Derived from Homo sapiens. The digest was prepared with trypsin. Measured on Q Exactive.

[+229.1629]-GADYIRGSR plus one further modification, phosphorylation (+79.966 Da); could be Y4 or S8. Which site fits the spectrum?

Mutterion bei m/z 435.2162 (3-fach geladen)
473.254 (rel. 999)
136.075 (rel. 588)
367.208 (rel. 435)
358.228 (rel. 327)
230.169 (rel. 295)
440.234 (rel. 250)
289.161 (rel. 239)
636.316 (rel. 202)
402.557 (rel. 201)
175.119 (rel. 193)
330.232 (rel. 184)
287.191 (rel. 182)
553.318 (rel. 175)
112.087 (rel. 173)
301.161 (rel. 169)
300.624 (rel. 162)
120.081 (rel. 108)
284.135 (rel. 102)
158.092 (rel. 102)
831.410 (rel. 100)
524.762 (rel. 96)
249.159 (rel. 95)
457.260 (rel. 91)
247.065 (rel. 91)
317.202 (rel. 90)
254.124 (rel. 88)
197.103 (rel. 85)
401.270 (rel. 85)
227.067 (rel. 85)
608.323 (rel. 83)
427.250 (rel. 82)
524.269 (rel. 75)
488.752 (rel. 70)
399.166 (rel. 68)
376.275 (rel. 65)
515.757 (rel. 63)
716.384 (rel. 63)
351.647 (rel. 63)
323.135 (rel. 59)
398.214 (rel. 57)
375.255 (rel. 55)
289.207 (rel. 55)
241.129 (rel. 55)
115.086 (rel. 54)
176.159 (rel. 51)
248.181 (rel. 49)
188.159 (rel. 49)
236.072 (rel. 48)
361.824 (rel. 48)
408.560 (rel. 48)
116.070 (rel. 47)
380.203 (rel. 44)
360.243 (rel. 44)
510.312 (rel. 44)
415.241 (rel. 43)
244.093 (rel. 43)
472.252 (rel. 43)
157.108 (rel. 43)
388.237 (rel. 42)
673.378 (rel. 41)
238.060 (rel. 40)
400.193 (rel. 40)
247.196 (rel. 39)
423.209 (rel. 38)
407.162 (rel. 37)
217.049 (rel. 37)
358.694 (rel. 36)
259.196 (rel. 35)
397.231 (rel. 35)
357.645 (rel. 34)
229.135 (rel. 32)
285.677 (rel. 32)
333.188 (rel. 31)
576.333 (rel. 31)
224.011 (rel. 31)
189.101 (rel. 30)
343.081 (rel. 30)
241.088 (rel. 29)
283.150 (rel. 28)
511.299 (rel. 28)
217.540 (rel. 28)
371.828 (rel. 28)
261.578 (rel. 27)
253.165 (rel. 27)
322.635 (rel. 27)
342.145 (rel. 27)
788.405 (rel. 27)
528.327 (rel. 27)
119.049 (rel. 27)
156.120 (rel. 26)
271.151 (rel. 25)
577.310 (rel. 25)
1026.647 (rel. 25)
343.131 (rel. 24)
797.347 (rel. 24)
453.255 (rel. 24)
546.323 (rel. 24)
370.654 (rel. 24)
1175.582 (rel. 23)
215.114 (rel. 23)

Supporting ion data: b6++ at 453.255 and b4 at 636.316. Fit: S8, not Y4. site: S8 | peptide: [+229.1629]-GADYIRGS[+79.9663]R.

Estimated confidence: high, 99%
Explained peaks:
m/z 473.25: b3
m/z 136.08: Y immonium
m/z 367.21: y6-H3PO4++
m/z 358.23: b2
m/z 230.17: tag ion
m/z 636.32: b4
m/z 402.56: prec-H3PO4+++
m/z 175.12: y1
m/z 330.23: a2
m/z 287.19: b1
m/z 112.09: R-NH3 immonium
m/z 301.16: y3-H3PO4
m/z 158.09: y1-NH3
m/z 457.26: y4-H3PO4
m/z 608.32: a4
m/z 157.11: y1-H2O
m/z 259.20: a1
m/z 229.14: y4-H3PO4++
m/z 285.68: y5-H3PO4++
m/z 453.26: b6++